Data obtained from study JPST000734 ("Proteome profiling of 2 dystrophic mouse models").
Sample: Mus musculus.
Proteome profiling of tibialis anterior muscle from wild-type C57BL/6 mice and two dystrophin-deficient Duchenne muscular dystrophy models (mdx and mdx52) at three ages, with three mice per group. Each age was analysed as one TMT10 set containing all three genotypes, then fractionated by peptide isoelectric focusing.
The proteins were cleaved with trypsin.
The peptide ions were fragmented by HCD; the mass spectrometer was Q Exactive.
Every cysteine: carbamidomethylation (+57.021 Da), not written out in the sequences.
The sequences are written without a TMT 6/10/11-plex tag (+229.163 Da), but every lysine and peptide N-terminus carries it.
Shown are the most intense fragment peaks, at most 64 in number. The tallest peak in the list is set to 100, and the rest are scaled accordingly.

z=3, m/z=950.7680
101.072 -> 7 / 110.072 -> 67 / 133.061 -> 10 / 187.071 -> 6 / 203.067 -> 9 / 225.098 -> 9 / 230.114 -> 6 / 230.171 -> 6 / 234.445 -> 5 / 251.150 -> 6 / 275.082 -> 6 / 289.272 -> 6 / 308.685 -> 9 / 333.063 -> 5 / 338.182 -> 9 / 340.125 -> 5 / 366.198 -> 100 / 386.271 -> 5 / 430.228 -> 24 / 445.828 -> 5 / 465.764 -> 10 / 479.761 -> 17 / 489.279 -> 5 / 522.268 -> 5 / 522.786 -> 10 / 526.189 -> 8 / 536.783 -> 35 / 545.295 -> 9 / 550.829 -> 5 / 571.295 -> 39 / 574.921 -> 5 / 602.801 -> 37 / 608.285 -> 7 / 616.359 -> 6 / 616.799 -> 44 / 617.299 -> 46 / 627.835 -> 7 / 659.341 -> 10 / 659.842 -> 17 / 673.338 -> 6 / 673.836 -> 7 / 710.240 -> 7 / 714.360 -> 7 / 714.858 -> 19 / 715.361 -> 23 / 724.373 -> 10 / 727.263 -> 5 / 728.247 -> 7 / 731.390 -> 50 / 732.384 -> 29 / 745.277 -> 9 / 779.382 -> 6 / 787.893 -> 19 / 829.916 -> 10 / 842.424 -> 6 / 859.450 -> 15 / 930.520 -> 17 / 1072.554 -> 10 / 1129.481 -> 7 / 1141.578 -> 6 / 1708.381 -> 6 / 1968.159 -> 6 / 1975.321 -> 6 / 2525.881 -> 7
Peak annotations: {"133.06": "y1 +N", "745.28": "y7", "1129.48": "y11", "386.27": "b1 +R", "616.36": "b3 +TE", "308.69": "b3++", "731.39": "b4 +D", "366.20": "b4++", "859.45": "b5 +Q", "430.23": "b5++", "479.76": "b6++ +V", "1072.55": "b7 +N", "536.78": "b7++", "616.80": "b8++ +C", "673.34": "b9++ +L", "787.89": "b11++ +TQ", "203.07": "y2-NH3", "727.26": "y7-H2O", "728.25": "y7-NH3", "714.36": "b4-NH3", "842.42": "b5-NH3", "608.29": "b8-NH3++", "714.86": "b10-H2O++", "779.38": "b11-NH3++", "187.07": "internal GE", "225.10": "internal HS", "230.11": "internal TQ", "251.15": "internal IH", "275.08": "internal NC", "338.18": "internal SIH", "340.13": "internal HSD", "522.27": "internal PSSIH", "101.07": "imm Q", "110.07": "imm H", "230.17": "intact tag", "617.30": "b8++ isotope", "673.84": "b9++ isotope", "715.36": "b10-H2O++ isotope"}
Peptide call: RTEDQVNCLTQM[Oxidation]PSSIHSDGESN (prob. 99%)
Chemical formula: C110[13C]4H185N34[15N]O46S2
Calculated mass: 2849.2759 Da
Mass error: +2.2 ppm
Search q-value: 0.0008
Taxon: Mus musculus